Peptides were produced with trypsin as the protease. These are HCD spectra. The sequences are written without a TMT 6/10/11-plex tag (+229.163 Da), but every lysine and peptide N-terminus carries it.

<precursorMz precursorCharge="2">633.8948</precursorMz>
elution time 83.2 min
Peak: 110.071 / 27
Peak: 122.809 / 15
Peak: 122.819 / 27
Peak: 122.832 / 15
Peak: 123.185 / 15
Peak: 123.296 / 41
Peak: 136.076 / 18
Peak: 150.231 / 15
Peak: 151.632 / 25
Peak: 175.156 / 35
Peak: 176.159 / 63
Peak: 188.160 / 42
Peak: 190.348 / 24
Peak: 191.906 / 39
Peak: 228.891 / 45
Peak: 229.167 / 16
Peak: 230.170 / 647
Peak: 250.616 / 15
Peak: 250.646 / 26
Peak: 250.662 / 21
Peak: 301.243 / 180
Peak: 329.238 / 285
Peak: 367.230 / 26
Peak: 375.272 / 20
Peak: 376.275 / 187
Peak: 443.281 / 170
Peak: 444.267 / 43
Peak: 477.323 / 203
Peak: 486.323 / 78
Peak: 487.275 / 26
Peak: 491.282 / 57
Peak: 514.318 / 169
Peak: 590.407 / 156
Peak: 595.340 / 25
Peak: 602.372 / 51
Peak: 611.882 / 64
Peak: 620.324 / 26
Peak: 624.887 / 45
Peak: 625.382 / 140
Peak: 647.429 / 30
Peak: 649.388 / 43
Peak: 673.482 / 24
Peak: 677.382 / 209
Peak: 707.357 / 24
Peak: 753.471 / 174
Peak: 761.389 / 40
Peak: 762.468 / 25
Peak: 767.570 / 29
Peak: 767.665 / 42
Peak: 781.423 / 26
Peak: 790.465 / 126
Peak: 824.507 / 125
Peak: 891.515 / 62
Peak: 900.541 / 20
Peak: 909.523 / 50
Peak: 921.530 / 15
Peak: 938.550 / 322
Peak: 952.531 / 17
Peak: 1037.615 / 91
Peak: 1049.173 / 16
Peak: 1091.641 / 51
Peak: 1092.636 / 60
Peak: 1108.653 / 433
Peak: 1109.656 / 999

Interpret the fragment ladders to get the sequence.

In neutral form, the 2+ precursor at m/z 633.8948 has a mass of 1265.775 Da.

y ladder, read from the C-terminal end, beginning with water plus a proton (19.018):
y1 376.275: +357.257 = K(+229.16)
y2 477.323: +101.048 = T
y3 590.407: +113.084 = L/I
y4 753.471: +163.064 = Y
y5 824.507: +71.036 = A
y6 938.550: +114.043 = N
MH+ exceeds the last y ion by 328.23, corresponding to V with the terminal +229.16

We read the b series from the N-terminus, starting from a proton (1.007):
b1 329.238: +328.231 = V with the terminal +229.16
b2 443.281: +114.043 = N
b3 514.318: +71.037 = A
b4 677.382: +163.064 = Y
b5 790.465: +113.083 = L/I
b6 891.515: +101.050 = T
What is left from the last b ion to MH+ less water: 357.26 = K(+229.16)

Peptide: VNAYLTK | calculated mass: 1265.775 Da. The ladders do not distinguish L from I.

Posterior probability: 99%
Annotation: 136.076 (imm(Y)); 230.170 (tag ion); 301.243 (a(1)); 329.238 (b(1)); 376.275 (y(1)); 443.281 (b(2)); 477.323 (y(2)); 486.323 (a(3)); 514.318 (b(3)); 590.407 (y(3)); 624.887 (prec-H2O²⁺); 625.382 (prec-NH3²⁺); 649.388 (a(4)); 677.382 (b(4)); 753.471 (y(4)); 762.468 (a(5)); 790.465 (b(5)); 824.507 (y(5)); 891.515 (b(6)); 921.530 (y(6)-NH3); 938.550 (y(6))